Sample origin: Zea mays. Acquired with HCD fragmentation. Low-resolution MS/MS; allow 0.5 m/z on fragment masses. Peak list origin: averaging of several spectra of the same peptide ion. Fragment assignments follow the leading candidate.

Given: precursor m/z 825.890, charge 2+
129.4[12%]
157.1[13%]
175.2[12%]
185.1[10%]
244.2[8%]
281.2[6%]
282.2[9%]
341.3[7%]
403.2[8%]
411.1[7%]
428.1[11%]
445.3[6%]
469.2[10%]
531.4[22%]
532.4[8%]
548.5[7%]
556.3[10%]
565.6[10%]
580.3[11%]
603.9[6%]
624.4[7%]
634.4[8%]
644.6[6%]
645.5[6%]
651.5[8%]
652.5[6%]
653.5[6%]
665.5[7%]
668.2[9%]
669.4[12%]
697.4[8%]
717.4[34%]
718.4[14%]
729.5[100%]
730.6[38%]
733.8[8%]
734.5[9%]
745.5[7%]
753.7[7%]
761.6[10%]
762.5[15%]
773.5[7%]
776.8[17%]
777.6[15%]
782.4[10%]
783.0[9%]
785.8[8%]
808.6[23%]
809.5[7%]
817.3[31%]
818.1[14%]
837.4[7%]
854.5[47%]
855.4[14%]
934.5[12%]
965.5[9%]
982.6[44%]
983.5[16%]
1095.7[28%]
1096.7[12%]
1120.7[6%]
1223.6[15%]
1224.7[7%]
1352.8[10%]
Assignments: 175.2 y1, 403.2 y3, 531.4 y4, 717.4 y5, 854.5 y6, 982.6 y7, 1095.7 y8, 548.5 y8²⁺, 1223.6 y9, 1352.8 y10, 733.8 y11²⁺, 782.4 y12²⁺, 185.1 b2, 556.3 b5, 669.4 b6, 934.5 b8, 1120.7 b9, 837.4 y6-NH3, 965.5 y7-NH3, 773.5 y12-H2O²⁺, 281.2 b3-H2O, 282.2 b3-NH3, 411.1 b4-NH3, 157.1 a2, 428.1 b4 or y6²⁺, 817.3 p-H2O²⁺, 532.4 y4 iso1, 718.4 y5 iso1, 855.4 y6 iso1, 983.5 y7 iso1, 1096.7 y8 iso1, 1224.7 y9 iso1
Ranked matches:
1) SPNEQLQHWQNNR [99%]
Modifications: none | Elemental formula: C69H103N25O23 | Monoisotopic mass: 1649.7659 Da | Explained intensity: 53% | Cleavages seen: 11 of 12 | Residues whose order the peaks leave open: none